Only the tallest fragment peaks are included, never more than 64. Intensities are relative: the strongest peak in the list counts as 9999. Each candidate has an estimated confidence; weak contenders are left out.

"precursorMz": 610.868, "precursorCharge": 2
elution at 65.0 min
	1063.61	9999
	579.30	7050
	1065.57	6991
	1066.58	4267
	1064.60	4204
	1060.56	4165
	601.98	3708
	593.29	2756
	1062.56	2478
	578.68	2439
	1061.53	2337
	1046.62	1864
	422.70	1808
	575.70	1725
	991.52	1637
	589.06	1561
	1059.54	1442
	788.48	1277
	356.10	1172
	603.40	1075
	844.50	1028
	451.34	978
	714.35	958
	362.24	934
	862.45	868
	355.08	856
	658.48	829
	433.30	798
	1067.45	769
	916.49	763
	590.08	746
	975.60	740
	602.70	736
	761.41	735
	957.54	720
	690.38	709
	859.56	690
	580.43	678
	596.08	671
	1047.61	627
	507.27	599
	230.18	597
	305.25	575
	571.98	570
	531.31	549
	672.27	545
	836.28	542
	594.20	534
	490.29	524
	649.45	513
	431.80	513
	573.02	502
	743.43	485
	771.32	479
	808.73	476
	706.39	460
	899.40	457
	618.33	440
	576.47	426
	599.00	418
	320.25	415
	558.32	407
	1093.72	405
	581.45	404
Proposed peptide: [+304.2071]-GAGLSATIAR
Estimated probability: 99%
Formula: C46[13C]7H94N14[15N]2O16
Calculated mass: 1219.7209 Da
Share of listed intensity explained: 20%
Bonds covered: 9 of 9
Species: Homo sapiens
Precursor neutral mass: 1219.721 Da
Stretches of unproven order: none
Fragment matches:
- parent-H2O 2+, 601.98
- b9, 1046.62
- y8, 788.48
- b4, 603.40
- b7-H2O, 844.50
- y7-NH3, 714.35
- b1, 362.24
- b7, 862.45
- b2, 433.30
- b8, 975.60
- b6, 761.41
- b8-H2O, 957.54
- b5, 690.38
- y9, 859.56
- b9 isotope, 1047.61
- y5, 531.31
- b3, 490.29
- b6-H2O, 743.43
- y6, 618.33

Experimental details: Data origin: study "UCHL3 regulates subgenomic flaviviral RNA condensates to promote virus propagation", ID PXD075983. Species sampled: Homo sapiens. The sample: strain: HEK293; material: streptavidin pulldown of cell lysate; extract: biotinylated proteins (BASU proximity labelling, streptavidin enrichment); mixed conditions: ZIKV sfRNA-BoxB or control RNA motif, Zika virus or mock infection. Peptides were produced with trypsin as the protease. The mass spectrometer used was Q Exactive HF, with CID as the fragmentation method. Fragment masses are of low resolution, good to about 0.5 m/z.